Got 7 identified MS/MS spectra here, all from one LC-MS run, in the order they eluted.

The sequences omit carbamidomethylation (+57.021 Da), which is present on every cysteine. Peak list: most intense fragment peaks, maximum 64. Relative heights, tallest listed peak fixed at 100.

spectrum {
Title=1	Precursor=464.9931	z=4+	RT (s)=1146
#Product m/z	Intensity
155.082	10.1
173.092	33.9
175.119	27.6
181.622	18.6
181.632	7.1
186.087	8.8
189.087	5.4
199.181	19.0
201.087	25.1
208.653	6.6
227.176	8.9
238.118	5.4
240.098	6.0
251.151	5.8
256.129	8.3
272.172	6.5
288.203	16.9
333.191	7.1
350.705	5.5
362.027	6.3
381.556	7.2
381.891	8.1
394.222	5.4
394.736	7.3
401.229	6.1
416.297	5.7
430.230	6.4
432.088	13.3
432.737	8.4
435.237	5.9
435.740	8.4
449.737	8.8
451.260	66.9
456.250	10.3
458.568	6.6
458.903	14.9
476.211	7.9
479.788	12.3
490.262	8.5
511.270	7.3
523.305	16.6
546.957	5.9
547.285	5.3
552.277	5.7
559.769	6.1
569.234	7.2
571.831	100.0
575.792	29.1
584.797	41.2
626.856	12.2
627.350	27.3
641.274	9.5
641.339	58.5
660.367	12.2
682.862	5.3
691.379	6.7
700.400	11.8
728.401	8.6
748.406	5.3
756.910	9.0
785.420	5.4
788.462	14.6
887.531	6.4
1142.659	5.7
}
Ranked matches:
1. AESGGGQQPSAVKEDLKR, very strong
Chemical formula: C76H129N25O29 | Precursor mass error: +2.4 ppm | Cleavages seen: 12 of 17 | Precursor neutral mass: 1855.943 Da
Interpreted peaks: 173.092 -> a2+, 175.119 -> y1+, 186.087 -> internal-GQ, 201.087 -> b2+, 208.653 -> y3++, 238.118 -> internal-PSA-H2O, 256.129 -> internal-PSA, 381.556 -> y10+++, 381.891 -> y10+++ isotope, 394.736 -> y6++, 416.297 -> y3+, 479.788 -> y8++, 523.305 -> y9++, 569.234 -> b7-H2O+, 571.831 -> y10++, 626.856 -> y11-H2O++, 627.350 -> y11-NH3++, 660.367 -> y5+, 691.379 -> y12-NH3++, 728.401 -> y13++, 756.910 -> y14++, 785.420 -> y15++, 788.462 -> y6+, 887.531 -> y7+, 1142.659 -> y10+

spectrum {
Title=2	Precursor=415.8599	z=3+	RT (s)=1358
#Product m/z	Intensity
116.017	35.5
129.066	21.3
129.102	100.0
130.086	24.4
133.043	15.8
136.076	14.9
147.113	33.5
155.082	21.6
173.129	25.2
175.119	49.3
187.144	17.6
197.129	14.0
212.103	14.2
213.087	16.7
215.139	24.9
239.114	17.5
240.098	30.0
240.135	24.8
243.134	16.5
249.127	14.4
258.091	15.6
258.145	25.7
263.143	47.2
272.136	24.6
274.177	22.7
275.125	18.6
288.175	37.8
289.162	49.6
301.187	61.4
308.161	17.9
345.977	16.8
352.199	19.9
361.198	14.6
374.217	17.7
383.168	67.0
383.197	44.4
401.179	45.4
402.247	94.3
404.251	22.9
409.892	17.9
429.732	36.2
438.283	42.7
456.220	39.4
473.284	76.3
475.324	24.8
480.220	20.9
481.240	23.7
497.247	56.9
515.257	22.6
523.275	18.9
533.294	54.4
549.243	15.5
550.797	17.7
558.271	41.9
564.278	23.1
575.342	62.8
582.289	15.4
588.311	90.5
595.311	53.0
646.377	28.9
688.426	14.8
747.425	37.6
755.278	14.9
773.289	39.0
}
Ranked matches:
1. ERDPCDALNR, very strong
Chemical formula: C48H80N18O19S | Precursor mass error: +0.9 ppm | Cleavages seen: 6 of 9 | Precursor neutral mass: 1244.558 Da
Interpreted peaks: 133.043 -> immonium C(cam), 175.119 -> y1+, 272.136 -> y2-NH3+, 289.162 -> y2+, 383.168 -> b3-H2O+, 401.179 -> b3+, 402.247 -> y3+, 473.284 -> y4+, 480.220 -> b4-H2O+, 588.311 -> y5+, 755.278 -> b6-H2O+, 773.289 -> b6+
Probably co-isolated: RPIAHLPCPGK (3+, m/z 415.90): 147.113 -> y1+, 301.187 -> y3+, 438.283 -> b4+, 558.271 -> y5+, 575.342 -> b5+, 688.426 -> b6+

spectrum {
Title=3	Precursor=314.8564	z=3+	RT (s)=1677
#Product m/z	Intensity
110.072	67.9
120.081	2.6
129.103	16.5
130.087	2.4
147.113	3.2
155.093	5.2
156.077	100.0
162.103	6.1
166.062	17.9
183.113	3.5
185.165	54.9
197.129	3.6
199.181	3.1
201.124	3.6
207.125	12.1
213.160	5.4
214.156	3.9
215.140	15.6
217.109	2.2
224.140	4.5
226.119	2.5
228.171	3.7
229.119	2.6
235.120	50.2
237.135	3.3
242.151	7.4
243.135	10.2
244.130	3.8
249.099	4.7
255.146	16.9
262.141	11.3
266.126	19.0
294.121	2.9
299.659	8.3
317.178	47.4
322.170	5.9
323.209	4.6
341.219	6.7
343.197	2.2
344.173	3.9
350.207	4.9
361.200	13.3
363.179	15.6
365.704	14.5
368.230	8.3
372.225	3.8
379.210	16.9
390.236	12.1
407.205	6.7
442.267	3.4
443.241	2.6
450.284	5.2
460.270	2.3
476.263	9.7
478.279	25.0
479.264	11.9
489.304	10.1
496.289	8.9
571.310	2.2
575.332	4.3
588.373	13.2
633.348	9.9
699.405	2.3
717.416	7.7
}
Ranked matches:
1. LVPHQLVH, very strong
Chemical formula: C44H71N13O10 | Precursor mass error: +2.8 ppm | Cleavages seen: 6 of 7 | Taxon: Cricetulus griseus | Precursor neutral mass: 941.547 Da
Interpreted peaks: 110.072 -> immonium H, 156.077 -> y1+, 185.165 -> a2+, 197.129 -> internal-VP, 207.125 -> internal-PH-CO, 213.160 -> b2+, 214.156 -> internal-QL-CO, 224.140 -> b4++, 235.120 -> internal-PH, 237.135 -> y2-H2O+, 242.151 -> internal-QL, 255.146 -> y2+, 266.126 -> internal-HQ, 317.178 -> y5++, 341.219 -> internal-QLV, 363.179 -> internal-PHQ, 365.704 -> y6++, 368.230 -> y3+, 379.210 -> internal-HQL, 476.263 -> internal-PHQL, 478.279 -> y4-H2O+, 479.264 -> y4-NH3+, 496.289 -> y4+, 575.332 -> b5+, 633.348 -> y5+
Probably co-isolated: ILEVVKDK (3+, m/z 315.20): 147.113 -> y1+, 262.141 -> y2+, 390.236 -> y3+, 489.304 -> y4+, 588.373 -> y5+, 717.416 -> y6+

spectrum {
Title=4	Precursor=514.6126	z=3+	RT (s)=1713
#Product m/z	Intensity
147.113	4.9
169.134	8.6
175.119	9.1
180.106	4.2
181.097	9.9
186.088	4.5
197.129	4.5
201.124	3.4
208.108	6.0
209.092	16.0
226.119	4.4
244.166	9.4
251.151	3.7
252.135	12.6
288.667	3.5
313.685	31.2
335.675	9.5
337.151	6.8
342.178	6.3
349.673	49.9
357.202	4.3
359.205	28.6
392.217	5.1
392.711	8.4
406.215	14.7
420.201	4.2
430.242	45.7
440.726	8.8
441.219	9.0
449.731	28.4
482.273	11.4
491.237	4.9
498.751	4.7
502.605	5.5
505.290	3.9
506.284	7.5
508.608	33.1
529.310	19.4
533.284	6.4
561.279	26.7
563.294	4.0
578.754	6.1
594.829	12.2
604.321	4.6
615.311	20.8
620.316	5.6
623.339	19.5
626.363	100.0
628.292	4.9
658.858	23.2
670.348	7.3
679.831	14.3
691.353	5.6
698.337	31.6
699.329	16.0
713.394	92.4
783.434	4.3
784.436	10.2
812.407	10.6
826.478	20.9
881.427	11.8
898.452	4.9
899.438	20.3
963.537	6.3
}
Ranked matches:
1. QPAGPQHISPVAPSR, very strong
Chemical formula: C67H108N22O20 | Precursor mass error: +3.2 ppm | Cleavages seen: 11 of 14 | Precursor neutral mass: 1540.816 Da
Interpreted peaks: 169.134 -> internal-PV-CO, 175.119 -> y1+, 180.106 -> y3++, 197.129 -> internal-PV, 201.124 -> internal-IS, 208.108 -> b2-H2O+, 209.092 -> b2-NH3+, 226.119 -> b2+, 251.151 -> internal-HI, 313.685 -> y6++, 337.151 -> b4-NH3+, 342.178 -> y3-NH3+, 349.673 -> b7-H2O++, 357.202 -> y7++, 359.205 -> y3+, 406.215 -> b8-H2O++, 420.201 -> internal-GPQH, 430.242 -> y4+, 449.731 -> b9-H2O++, 482.273 -> y9++, 498.751 -> b10-NH3++, 508.608 -> precursor-H2O+++, 529.310 -> y5+, 561.279 -> b6-H2O+, 563.294 -> internal-PQHIS, 594.829 -> y11++, 623.339 -> y12++, 626.363 -> y6+, 658.858 -> y13++, 698.337 -> b7-H2O+, 699.329 -> b7-NH3+, 713.394 -> y7+, 812.407 -> b8-NH3+, 826.478 -> y8+, 898.452 -> b9-H2O+, 899.438 -> b9-NH3+, 963.537 -> y9+

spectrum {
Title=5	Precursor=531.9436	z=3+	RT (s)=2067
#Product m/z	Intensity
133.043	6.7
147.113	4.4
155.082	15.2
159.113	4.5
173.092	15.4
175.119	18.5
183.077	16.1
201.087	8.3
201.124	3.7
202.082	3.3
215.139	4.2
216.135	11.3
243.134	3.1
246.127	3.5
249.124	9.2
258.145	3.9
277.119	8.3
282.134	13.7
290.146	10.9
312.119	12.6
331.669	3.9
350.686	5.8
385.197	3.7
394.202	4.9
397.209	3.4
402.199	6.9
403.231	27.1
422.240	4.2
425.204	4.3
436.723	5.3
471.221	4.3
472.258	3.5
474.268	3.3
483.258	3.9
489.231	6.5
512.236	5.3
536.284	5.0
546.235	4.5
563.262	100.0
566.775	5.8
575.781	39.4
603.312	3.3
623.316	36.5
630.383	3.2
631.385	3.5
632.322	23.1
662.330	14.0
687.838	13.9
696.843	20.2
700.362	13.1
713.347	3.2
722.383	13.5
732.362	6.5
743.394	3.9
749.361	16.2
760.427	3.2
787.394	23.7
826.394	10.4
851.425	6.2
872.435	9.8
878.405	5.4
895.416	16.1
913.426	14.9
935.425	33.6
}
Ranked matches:
1. KKDLEEEVSNFQK, strong
Chemical formula: C69H112N18O25 | Precursor mass error: +2.7 ppm | Cleavages seen: 6 of 12 | Precursor neutral mass: 1592.809 Da
Interpreted peaks: 147.113 -> y1+, 258.145 -> y2-NH3+, 422.240 -> y3+, 436.723 -> b7++, 536.284 -> y4+, 623.316 -> y5+, 722.383 -> y6+, 743.394 -> b6+, 851.425 -> y7+, 872.435 -> b7+
Probably co-isolated: FESPEVAER (2+, m/z 532.26): 175.119 -> y1+, 277.119 -> b2+, 474.268 -> y4+, 603.312 -> y5+, 700.362 -> y6+, 787.394 -> y7+

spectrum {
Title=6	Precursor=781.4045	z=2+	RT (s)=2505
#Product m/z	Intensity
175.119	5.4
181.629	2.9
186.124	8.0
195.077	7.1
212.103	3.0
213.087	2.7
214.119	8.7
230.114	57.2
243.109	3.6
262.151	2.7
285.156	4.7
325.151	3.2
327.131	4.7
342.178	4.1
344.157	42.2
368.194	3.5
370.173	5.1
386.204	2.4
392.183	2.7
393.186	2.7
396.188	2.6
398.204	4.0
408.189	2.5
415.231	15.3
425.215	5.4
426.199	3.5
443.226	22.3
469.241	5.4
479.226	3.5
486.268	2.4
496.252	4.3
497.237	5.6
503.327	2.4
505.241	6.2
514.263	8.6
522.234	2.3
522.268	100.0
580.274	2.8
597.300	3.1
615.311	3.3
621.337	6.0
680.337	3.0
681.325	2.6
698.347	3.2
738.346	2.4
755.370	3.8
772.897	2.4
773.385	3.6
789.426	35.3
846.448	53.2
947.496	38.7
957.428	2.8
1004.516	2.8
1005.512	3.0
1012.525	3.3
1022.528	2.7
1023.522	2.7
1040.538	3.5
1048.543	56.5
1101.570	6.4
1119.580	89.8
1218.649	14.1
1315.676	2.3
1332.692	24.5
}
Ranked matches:
1. TQNVATTGPAVPYSR, very strong
Chemical formula: C67H108N20O23 | Precursor mass error: +3.1 ppm | Cleavages seen: 12 of 14 | Precursor neutral mass: 1560.794 Da
Interpreted peaks: 175.119 -> y1+, 186.124 -> internal-NV-CO, 212.103 -> b2-H2O+, 213.087 -> b2-NH3+, 214.119 -> internal-NV, 230.114 -> b2+, 243.109 -> internal-QN, 262.151 -> y2+, 285.156 -> internal-NVA, 327.131 -> b3-NH3+, 342.178 -> internal-QNV, 344.157 -> b3+, 386.204 -> internal-NVAT, 408.189 -> y3-NH3+, 415.231 -> a4+, 425.215 -> y3+, 426.199 -> b4-NH3+, 443.226 -> b4+, 486.268 -> a5+, 496.252 -> b5-H2O+, 497.237 -> b5-NH3+, 505.241 -> y4-NH3+, 514.263 -> b5+, 522.268 -> y4+, 597.300 -> b6-H2O+, 615.311 -> b6+, 621.337 -> y5+, 698.347 -> b7-H2O+, 755.370 -> b8-H2O+, 772.897 -> precursor-NH3++, 773.385 -> b8+, 789.426 -> y7+, 846.448 -> y8+, 947.496 -> y9+, 1022.528 -> b11-H2O+, 1040.538 -> b11+, 1048.543 -> y10+, 1101.570 -> y11-H2O+, 1119.580 -> y11+, 1218.649 -> y12+, 1315.676 -> y13-NH3+, 1332.692 -> y13+

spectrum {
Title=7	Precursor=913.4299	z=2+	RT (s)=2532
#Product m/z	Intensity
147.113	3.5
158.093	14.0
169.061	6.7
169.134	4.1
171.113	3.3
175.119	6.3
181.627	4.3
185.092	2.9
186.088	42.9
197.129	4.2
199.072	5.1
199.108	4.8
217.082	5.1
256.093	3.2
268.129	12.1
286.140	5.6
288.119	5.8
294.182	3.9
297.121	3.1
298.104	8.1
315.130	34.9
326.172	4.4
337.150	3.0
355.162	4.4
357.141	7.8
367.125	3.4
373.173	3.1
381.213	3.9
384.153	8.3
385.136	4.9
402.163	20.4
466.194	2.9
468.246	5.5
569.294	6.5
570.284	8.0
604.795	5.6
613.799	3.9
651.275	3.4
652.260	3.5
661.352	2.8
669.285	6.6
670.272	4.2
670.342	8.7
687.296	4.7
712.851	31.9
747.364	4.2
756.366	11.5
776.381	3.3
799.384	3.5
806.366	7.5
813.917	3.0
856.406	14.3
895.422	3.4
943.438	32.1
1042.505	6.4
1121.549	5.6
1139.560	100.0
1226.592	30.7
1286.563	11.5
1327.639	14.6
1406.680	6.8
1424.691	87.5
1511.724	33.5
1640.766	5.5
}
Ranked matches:
1. NAESPTSPVSGETTSSFK, very strong
Chemical formula: C76H120N20O32 | Precursor mass error: +4.1 ppm | Cleavages seen: 16 of 17 | Precursor neutral mass: 1824.845 Da
Interpreted peaks: 147.113 -> y1+, 158.093 -> a2+, 169.061 -> b2-NH3+, 169.134 -> internal-PV-CO, 171.113 -> internal-PT-CO, 185.092 -> internal-SP, 186.088 -> b2+, 197.129 -> internal-PV, 199.072 -> internal-ES-H2O, 199.108 -> internal-PT, 217.082 -> internal-ES, 268.129 -> internal-SPT-H2O, 286.140 -> internal-SPT, 288.119 -> internal-AES, 294.182 -> y2+, 297.121 -> b3-H2O+, 298.104 -> b3-NH3+, 315.130 -> b3+, 373.173 -> internal-SPTS, 381.213 -> y3+, 384.153 -> b4-H2O+, 385.136 -> b4-NH3+, 402.163 -> b4+, 468.246 -> y4+, 569.294 -> y5+, 570.284 -> y11++, 604.795 -> y12-H2O++, 613.799 -> y12++, 669.285 -> b7-H2O+, 670.272 -> b7-NH3+, 670.342 -> y6+, 687.296 -> b7+, 712.851 -> y14++, 747.364 -> y15-H2O++, 756.366 -> y15++, 799.384 -> y7+, 856.406 -> y8+, 943.438 -> y9+, 1042.505 -> y10+, 1121.549 -> y11-H2O+, 1139.560 -> y11+, 1226.592 -> y12+, 1327.639 -> y13+, 1406.680 -> y14-H2O+, 1424.691 -> y14+, 1511.724 -> y15+, 1640.766 -> y16+

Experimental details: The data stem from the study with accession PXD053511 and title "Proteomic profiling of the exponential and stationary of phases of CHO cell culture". The sample analysed here came from Cricetulus griseus. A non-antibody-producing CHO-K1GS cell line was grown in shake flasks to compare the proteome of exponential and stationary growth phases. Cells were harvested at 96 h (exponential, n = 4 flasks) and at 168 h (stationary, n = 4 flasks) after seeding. Cells treated briefly with cycloheximide, pelleted, RIPA lysis with sonication, semi-automated SP3 tryptic digestion; nano-LC C18 (50 cm PepMap) 140 min gradient, Orbitrap Eclipse positive-mode DDA with HCD, Orbitrap MS2. Protein digestion was performed with trypsin. Tandem mass spectra were obtained on Orbitrap Eclipse by means of HCD fragmentation.